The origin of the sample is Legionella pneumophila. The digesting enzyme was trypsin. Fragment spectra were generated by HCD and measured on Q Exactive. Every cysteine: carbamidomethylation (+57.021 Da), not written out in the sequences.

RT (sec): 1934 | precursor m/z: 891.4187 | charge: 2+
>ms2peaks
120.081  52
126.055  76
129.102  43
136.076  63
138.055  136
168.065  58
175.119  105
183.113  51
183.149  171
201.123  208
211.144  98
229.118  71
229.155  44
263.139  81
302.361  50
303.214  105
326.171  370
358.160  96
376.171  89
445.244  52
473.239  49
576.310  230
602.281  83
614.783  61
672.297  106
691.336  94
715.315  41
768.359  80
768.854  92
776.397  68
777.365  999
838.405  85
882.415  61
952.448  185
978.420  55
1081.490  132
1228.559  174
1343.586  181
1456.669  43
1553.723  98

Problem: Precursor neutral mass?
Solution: The value is 1780.823 Da, the product of (m/z − 1.00728) and 2.

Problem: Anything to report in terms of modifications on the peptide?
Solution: Modifications to report: none.

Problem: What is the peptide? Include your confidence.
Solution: EVPLDFENFDGSEKR
Match probability: 0.99

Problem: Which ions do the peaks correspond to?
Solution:
- 777.365: y13++
- 326.171: b3
- 576.310: y5
- 201.123: a2
- 952.448: y8
- 1343.586: y11
- 1228.559: y10
- 183.149: internal PL-CO
- 1081.490: y9
- 672.297: y11++
- 303.214: y2
- 175.119: y1
- 1553.723: y13
- 211.144: internal PL
- 691.336: y6
- 768.854: y13-NH3++
- 838.405: y7
- 602.281: internal PLDFE
- 768.359: y13-H2O++
- 229.118: b2
- 882.415: precursor-H2O++
- 614.783: y10++
- 120.081: imm. F
- 473.239: internal PLDF
- 1456.669: y12

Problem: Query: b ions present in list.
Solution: b2 and b3.

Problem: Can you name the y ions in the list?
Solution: y1, y2, y5, y6, y7, y8, y9, y10, y11, y12 and y13.